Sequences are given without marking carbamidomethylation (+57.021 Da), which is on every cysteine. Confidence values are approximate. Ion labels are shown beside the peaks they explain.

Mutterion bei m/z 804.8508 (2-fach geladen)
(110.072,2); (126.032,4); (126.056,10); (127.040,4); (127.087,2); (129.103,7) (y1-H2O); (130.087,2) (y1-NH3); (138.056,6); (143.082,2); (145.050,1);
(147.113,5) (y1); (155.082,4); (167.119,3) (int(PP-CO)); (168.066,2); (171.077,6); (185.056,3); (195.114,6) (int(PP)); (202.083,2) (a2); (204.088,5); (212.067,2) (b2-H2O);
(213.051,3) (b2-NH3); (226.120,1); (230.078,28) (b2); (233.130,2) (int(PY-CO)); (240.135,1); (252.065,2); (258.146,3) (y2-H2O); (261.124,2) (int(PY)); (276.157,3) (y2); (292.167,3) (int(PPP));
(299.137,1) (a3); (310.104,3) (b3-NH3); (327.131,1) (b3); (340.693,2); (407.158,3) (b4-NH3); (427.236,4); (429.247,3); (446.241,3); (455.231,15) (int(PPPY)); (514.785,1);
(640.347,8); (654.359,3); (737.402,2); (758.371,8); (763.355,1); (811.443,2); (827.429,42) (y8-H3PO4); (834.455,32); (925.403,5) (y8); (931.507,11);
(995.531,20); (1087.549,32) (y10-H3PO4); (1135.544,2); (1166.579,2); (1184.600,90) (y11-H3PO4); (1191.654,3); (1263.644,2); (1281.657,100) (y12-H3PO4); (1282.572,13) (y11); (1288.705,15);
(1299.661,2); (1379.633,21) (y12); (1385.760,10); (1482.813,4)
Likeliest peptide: DNPPPYPS(ph)QGSLEK (prob. 80%); alternatively DNPPPYPSQGS(ph)LEK (prob. 10%)
Positional isomers that this scan does not fully resolve.
From protein: Neuroglian-like (A0A913YNL4) | Location: 1219-1232 | Neutral mass: 1607.687 Da

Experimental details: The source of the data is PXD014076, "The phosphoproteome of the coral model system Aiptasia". Species sampled: Exaiptasia diaphana. The sample: material: whole anemones; extract: TiO2 phosphopeptide enrichment after high pH fractionation. Peptides were produced with trypsin as the protease. Fragment m/z values are singly charged equivalents where a charge could be assigned, and as recorded otherwise.